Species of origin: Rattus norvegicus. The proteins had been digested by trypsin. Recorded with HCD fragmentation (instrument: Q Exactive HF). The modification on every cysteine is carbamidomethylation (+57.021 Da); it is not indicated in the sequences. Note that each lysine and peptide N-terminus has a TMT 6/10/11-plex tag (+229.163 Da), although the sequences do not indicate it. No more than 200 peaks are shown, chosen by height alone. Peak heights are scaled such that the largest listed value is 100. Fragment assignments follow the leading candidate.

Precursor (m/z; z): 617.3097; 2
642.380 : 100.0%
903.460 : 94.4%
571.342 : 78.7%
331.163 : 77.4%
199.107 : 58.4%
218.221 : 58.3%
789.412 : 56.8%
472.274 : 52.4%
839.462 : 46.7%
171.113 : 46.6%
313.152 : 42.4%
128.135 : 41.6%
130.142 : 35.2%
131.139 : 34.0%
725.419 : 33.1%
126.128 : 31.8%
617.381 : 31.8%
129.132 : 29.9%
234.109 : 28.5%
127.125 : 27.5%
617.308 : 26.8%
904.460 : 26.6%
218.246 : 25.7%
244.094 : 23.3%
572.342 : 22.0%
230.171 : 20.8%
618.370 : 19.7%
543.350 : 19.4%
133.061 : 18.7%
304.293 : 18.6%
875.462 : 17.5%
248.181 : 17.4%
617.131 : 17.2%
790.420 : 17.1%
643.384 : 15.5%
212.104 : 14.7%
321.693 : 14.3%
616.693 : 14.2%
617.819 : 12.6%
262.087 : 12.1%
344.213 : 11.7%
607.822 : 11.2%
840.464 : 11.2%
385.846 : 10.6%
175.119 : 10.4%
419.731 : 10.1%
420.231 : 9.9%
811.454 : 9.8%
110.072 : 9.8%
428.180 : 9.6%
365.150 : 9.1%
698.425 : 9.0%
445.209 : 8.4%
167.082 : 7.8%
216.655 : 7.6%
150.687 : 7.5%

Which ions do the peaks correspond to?
133.061 y1 +N | 234.109 y2 +T | 331.163 y3 +P | 445.209 y4 +N | 344.213 b1 +N | 472.274 b2 +Q | 571.342 b3 +V | 642.380 b4 +A | 789.412 b5 +M[+15.9949] | 903.460 b6 +N | 313.152 y3-H2O | 428.180 y4-NH3 | 725.419 b5-CH4SO | 839.462 b6-CH4SO | 543.350 a3 | 875.462 a6 | 617.308 precursor(2+) | 171.113 VA internal | 199.107 PT internal | 212.104 NP internal | 262.087 M[+15.9949]N internal | 230.171 tag ion | 126.128 reporter ion | 127.125 reporter ion | 128.135 reporter ion | 129.132 reporter ion | 130.142 reporter ion | 131.139 reporter ion | 572.342 b3 iso1 | 643.384 b4 iso1 | 790.420 b5 iso1 | 840.464 b6-CH4SO iso1 | 904.460 b6 iso1

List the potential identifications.
NQVAM[+15.9949]NPTN, firm